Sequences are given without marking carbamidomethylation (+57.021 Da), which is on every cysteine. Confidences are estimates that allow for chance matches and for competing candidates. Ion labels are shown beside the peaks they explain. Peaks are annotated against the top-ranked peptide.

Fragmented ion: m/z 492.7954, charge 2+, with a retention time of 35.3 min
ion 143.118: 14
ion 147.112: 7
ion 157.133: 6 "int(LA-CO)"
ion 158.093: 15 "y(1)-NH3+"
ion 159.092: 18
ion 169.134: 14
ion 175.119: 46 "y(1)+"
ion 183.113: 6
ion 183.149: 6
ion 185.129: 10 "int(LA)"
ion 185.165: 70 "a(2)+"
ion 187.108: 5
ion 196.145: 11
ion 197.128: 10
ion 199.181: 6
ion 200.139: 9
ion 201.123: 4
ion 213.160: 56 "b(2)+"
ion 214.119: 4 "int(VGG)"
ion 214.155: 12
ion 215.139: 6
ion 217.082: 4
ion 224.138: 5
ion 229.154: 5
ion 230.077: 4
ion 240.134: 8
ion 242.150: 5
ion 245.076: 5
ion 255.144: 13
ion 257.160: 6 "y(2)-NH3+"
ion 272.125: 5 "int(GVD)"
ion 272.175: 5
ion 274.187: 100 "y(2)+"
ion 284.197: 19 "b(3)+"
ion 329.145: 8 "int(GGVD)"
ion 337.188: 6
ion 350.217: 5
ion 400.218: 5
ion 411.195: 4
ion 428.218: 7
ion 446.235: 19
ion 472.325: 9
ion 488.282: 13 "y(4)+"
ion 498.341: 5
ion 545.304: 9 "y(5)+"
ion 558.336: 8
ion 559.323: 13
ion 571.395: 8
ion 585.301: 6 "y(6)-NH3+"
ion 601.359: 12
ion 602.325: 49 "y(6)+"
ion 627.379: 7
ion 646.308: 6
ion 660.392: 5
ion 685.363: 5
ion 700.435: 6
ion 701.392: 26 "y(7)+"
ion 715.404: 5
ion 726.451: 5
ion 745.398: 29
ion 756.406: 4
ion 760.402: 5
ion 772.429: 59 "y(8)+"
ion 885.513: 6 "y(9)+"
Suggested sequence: VLAVGGVDVR
Estimated confidence: 99%
Alternative assignments: none close
Molecular formula: C43H77N13O13
Theoretical neutral mass: 983.5764 Da
From protein: 2,4-dienoyl-CoA reductase [(3E)-enoyl-CoA-producing] (MMYC01_202210, A0A175WDL3)
Protein's organism: Madurella mycetomatis

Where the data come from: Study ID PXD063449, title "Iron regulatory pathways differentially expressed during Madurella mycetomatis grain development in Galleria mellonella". Sample from Madurella mycetomatis. Recorded for this sample: strain: MM55; material: mycelia; treatment: iron limitation; time: 7 days; medium: iron-deplete yeast nitrogen base with glucose and glutamine, pH 6.5; extract: SDS lysate, FASP tryptic digest. The digesting enzyme was trypsin. Fragmentation was carried out by HCD, with Q Exactive as the instrument.